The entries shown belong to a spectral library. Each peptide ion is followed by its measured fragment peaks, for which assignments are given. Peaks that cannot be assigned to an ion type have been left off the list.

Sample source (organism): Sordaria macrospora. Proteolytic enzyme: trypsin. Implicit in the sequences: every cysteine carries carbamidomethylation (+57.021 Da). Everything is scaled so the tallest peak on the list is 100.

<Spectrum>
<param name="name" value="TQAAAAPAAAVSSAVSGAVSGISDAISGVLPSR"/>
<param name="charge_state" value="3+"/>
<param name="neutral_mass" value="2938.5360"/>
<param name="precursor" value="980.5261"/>
<mzs>202.119 214.118 230.113 240.133 244.128 283.139 285.155 301.151 315.165 342.178 359.203 372.188 410.240 425.212 443.227 472.287 486.264 496.250 514.262 628.377 682.349 715.409 753.385 824.419 828.487 899.525 923.492 1014.547 1101.593 1150.582 1214.658 1271.697 1358.732 1457.770 1458.784 1585.831 1672.872</mzs>
<intensities>2 2 21 4 2 2 3 13 4 3 100 7 4 7 12 78 2 23 33 31 3 46 15 15 17 25 6 16 59 8 15 52 59 11 12 6 15</intensities>
<label>"a2" "internal AAA" "b2" "internal AAP" "internal VSG" "b3-H2O" "internal AAAA" "b3" "internal AVSG" "y3-NH3" "y3" "b4" "internal PAAAV" "b5-H2O" "b5" "y4" "a6" "b6-H2O" "b6" "y6" "b8" "y7" "b9" "b10" "y8" "y9" "b11" "y10" "y11" "b14-H2O" "y12" "y13" "y14" "y15" "y15 isotope" "y17" "y18"</label>
</Spectrum>
Est. probability: 90%

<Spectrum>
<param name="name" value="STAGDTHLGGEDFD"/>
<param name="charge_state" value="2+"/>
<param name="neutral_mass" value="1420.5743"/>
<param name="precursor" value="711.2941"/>
<mzs>110.072 120.081 129.066 134.045 145.097 161.092 171.076 173.092 189.087 239.114 242.113 244.092 263.103 281.113 302.100 317.147 352.200 359.120 396.144 411.163 562.237 652.280 670.279 752.313 755.371 765.354 783.365 840.379 889.363 897.404 972.407 990.417 1026.452 1105.432 1141.477 1144.452 1162.464 1215.493 1233.498</mzs>
<intensities>7 100 2 8 4 32 38 4 31 3 22 4 10 27 3 2 3 3 2 4 3 7 10 4 3 3 11 5 6 3 3 13 10 7 50 7 21 6 26</intensities>
<label>"H immonium" "F immonium" "internal AG" "y1" "internal TA-CO" "a2" "b2-H2O" "internal TA" "b2" "internal TH" "b3-H2O" "internal AGD" "y2-H2O" "y2" "internal GED" "b4" "internal THL" "internal GGED" "y3" "internal GDTH" "b12-H2O++" "b7-H2O" "b7" "y7" "a8" "b8-H2O" "b8" "b9" "y8" "b10" "y9-H2O" "y9" "b11" "y10" "b12" "y11-H2O" "y11" "y12-H2O" "y12"</label>
</Spectrum>
Est. probability: 99%

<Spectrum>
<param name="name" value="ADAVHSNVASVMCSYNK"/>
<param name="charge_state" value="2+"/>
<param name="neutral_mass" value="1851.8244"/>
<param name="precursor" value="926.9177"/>
<mzs>130.087 133.043 136.076 147.113 187.072 225.098 237.136 244.129 258.108 261.156 329.179 357.175 389.181 424.217 438.205 466.242 494.235 511.249 563.254 581.266 671.281 695.307 748.826 766.379 794.380 802.322 865.419 901.387 934.443 935.431 952.448 953.451 988.418 1033.490 1051.506 1059.461 1158.523 1272.553 1359.595 1360.598 1496.667</mzs>
<intensities>7 3 17 12 5 23 6 16 60 48 11 7 6 29 10 35 78 29 6 33 39 29 10 6 60 66 42 10 11 6 11 11 46 20 12 72 14 18 62 100 13</intensities>
<label>"y1-NH3" "C(cam) immonium" "Y immonium" "y1" "b2" "internal HS" "internal VH" "y2-NH3" "b3" "y2" "a4" "b4" "b8-NH3++" "y3" "internal VHSN" "a5" "b5" "y4" "b6-H2O" "b6" "y5" "b7" "y13++" "a8" "b8" "y6" "b9" "y7" "b10-H2O" "b10-NH3" "b10" "b10 isotope" "y8" "b11-H2O" "b11" "y9" "y10" "y11" "y12" "y12 isotope" "y13"</label>
</Spectrum>
Est. probability: 99%